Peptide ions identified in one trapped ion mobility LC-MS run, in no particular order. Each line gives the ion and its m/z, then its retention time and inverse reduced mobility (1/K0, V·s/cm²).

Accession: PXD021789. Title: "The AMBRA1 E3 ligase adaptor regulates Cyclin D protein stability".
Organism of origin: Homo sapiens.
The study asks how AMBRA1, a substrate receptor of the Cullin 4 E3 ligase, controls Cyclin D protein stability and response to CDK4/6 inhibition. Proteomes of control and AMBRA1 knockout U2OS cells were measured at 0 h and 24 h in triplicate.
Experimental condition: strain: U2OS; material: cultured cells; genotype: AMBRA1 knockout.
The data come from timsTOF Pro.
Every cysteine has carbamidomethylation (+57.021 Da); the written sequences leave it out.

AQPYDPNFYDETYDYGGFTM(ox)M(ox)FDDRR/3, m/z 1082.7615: 26.0 min, 1/K0 1.061
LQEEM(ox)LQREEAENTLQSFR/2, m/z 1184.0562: 19.2 min, 1/K0 1.263
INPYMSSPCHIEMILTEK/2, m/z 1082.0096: 24.9 min, 1/K0 1.245
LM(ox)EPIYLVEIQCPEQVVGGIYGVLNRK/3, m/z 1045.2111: 37.6 min, 1/K0 1.087
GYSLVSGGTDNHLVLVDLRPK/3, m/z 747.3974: 23.4 min, 1/K0 1.027
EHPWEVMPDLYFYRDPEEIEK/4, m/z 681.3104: 28.1 min, 1/K0 0.947
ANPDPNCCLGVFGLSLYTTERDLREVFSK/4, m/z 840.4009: 37.7 min, 1/K0 1.015
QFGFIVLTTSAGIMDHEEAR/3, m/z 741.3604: 29.7 min, 1/K0 1.050
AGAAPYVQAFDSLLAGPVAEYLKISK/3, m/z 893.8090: 41.5 min, 1/K0 1.008
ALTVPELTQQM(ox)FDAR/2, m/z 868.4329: 23.0 min, 1/K0 1.110
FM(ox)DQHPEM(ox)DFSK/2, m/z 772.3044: 8.7 min, 1/K0 1.023
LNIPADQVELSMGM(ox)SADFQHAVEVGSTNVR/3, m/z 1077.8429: 29.3 min, 1/K0 1.120
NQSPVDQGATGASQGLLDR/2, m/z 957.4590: 15.8 min, 1/K0 1.112
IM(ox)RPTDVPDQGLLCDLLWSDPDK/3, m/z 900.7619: 31.4 min, 1/K0 0.985
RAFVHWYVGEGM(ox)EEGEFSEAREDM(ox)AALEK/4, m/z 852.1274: 20.9 min, 1/K0 1.085
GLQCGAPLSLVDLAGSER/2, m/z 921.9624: 27.0 min, 1/K0 1.128
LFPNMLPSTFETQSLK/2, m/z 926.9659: 29.0 min, 1/K0 1.153
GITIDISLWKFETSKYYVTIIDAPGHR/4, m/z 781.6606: 33.2 min, 1/K0 1.001
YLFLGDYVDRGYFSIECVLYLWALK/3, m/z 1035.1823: 46.7 min, 1/K0 1.096
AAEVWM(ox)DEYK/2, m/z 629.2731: 13.7 min, 1/K0 0.937
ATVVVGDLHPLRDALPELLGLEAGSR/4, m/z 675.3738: 33.0 min, 1/K0 0.958
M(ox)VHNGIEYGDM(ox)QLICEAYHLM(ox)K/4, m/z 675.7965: 22.3 min, 1/K0 0.921
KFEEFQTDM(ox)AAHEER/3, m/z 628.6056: 9.6 min, 1/K0 0.897
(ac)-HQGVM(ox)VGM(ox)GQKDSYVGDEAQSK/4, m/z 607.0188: 10.9 min, 1/K0 0.893
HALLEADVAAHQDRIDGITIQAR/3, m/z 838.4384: 19.8 min, 1/K0 1.037
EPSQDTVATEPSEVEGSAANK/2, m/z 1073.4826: 11.9 min, 1/K0 1.193
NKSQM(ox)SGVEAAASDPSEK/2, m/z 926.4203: 15.7 min, 1/K0 1.122
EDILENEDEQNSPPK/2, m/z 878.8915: 12.1 min, 1/K0 1.089